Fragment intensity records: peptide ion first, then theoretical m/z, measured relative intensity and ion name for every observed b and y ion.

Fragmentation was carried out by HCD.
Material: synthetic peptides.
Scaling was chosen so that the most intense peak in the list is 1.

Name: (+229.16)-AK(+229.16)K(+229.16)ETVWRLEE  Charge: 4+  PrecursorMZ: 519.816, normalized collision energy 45
148.060, 0.440 <y1> | 277.103, 0.060 <y2> | 301.207, 0.230 <b1> | 329.736, 0.110 <b2 2+> | 339.246, 0.070 <b3 3+> | 382.260, 0.410 <b4 3+>
390.187, 0.020 <y3> | 415.943, 0.680 <b5 3+> | 448.965, 1.000 <b6 3+> | 510.992, 0.510 <b7 3+> | 572.886, 0.140 <b4 2+> | 592.685, 0.140 <y10 3+>
623.410, 0.230 <b5 2+> | 672.945, 0.170 <b6 2+> | 709.896, 0.080 <y9 2+> | 732.367, 0.290 <y5> | 765.984, 0.090 <b7 2+> | 831.436, 0.200 <y6>
932.484, 0.240 <y7> | 1061.526, 0.100 <y8>

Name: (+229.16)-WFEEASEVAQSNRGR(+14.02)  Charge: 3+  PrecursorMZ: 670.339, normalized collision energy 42
189.135, 0.300 <y1> | 201.632, 0.060 <y3 2+> | 246.156, 0.260 <y2> | 258.654, 0.060 <y4 2+> | 302.170, 0.080 <y5 2+> | 366.199, 0.070 <y6 2+>
401.718, 0.150 <y7 2+> | 402.257, 0.040 <y3> | 416.250, 0.720 <b1> | 451.252, 0.470 <y8 2+> | 515.773, 0.030 <y9 2+> | 516.300, 0.030 <y4>
559.289, 0.070 <y10 2+> | 563.318, 0.640 <b2> | 594.808, 0.350 <y11 2+> | 603.332, 0.060 <y5> | 659.329, 0.210 <y12 2+> | 692.361, 0.870 <b3>
723.850, 0.140 <y13 2+> | 731.391, 0.110 <y6> | 797.384, 0.190 <y14 2+> | 802.428, 0.120 <y7> | 821.403, 1.000 <b4> | 882.431, 0.040 <b13 2+>
892.440, 0.450 <b5> | 901.496, 0.050 <y8> | 910.942, 0.120 <b14 2+> | 979.472, 0.340 <b6> | 1108.515, 0.340 <b7> | 1117.571, 0.050 <y10>
1188.608, 0.050 <y11> | 1207.583, 0.050 <b8> | 1278.620, 0.030 <b9>

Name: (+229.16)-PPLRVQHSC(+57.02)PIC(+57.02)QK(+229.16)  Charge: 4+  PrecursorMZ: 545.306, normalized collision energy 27
252.671, 0.030 <y2 2+> | 332.686, 0.210 <y3 2+> | 376.276, 0.330 <y1> | 382.231, 0.020 <b8 3+> | 435.575, 0.480 <b9 3+> | 437.755, 0.200 <y5 2+>
460.798, 0.010 <b6 2+> | 467.926, 0.140 <b10 3+> | 504.334, 0.430 <y2> | 505.620, 0.210 <b11 3+> | 517.770, 0.030 <y6 2+> | 529.327, 0.080 <b7 2+>
558.964, 0.090 <b12 3+> | 572.843, 0.110 <b8 2+> | 601.650, 0.040 <b13 3+> | 652.858, 0.900 <b9 2+> | 664.365, 1.000 <y3> | 701.385, 0.050 <b10 2+>
757.927, 0.290 <b11 2+> | 777.449, 0.030 <y4> | 837.942, 0.020 <b12 2+> | 874.502, 0.040 <y5>

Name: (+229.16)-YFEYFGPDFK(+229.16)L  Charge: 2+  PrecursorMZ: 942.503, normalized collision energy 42
393.234, 0.990 <b1> | 489.360, 0.270 <y2> | 540.302, 0.470 <b2> | 636.428, 0.500 <y3> | 669.345, 1.000 <b3> | 751.455, 0.040 <y4>
832.408, 0.370 <b4> | 848.508, 0.140 <y5> | 905.529, 0.220 <y6> | 979.476, 0.110 <b5> | 1036.498, 0.090 <b6> | 1052.598, 0.080 <y7>
1215.661, 0.040 <y8> | 1248.578, 0.090 <b8> | 1344.704, 0.020 <y9> | 1491.772, 0.010 <y10>

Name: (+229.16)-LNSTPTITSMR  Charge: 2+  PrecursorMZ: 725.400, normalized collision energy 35
175.119, 0.916 <y1> | 306.159, 0.141 <y2> | 343.254, 0.944 <b1> | 393.191, 0.127 <y3> | 457.297, 0.465 <b2> | 494.239, 0.141 <y4>
544.329, 0.366 <b3> | 607.323, 0.085 <y5> | 645.377, 1.000 <b4> | 708.371, 0.056 <y6> | 805.424, 0.676 <y7> | 843.477, 0.423 <b6>
906.471, 0.155 <y8> | 956.561, 0.253 <b7> | 993.503, 0.239 <y9> | 1057.609, 0.141 <b8> | 1107.546, 0.690 <y10> | 1144.641, 0.113 <b9>
1275.682, 0.127 <b10>

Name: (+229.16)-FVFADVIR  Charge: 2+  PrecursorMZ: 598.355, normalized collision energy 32
175.119, 0.270 <y1> | 288.203, 0.020 <y2> | 377.239, 0.150 <b1> | 387.271, 0.580 <y3> | 476.307, 0.130 <b2> | 502.298, 0.020 <y4>
573.336, 0.040 <y5> | 623.375, 0.090 <b3> | 694.413, 0.070 <b4> | 720.404, 0.140 <y6> | 809.440, 1.000 <b5> | 819.472, 0.210 <y7>
908.508, 0.380 <b6> | 1021.592, 0.150 <b7>

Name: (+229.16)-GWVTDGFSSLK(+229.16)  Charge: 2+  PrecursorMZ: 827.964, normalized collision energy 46
287.192, 1.000 <b1> | 376.276, 0.430 <y1> | 473.271, 0.740 <b2> | 489.360, 0.100 <y2> | 572.339, 0.250 <b3> | 576.392, 0.090 <y3>
663.424, 0.080 <y4> | 673.387, 0.070 <b4> | 788.414, 0.290 <b5> | 810.492, 0.020 <y5> | 845.435, 0.110 <b6> | 867.514, 0.090 <y6>
982.541, 0.020 <y7> | 992.504, 0.030 <b7> | 1079.536, 0.030 <b8> | 1083.588, 0.020 <y8> | 1166.568, 0.020 <b9>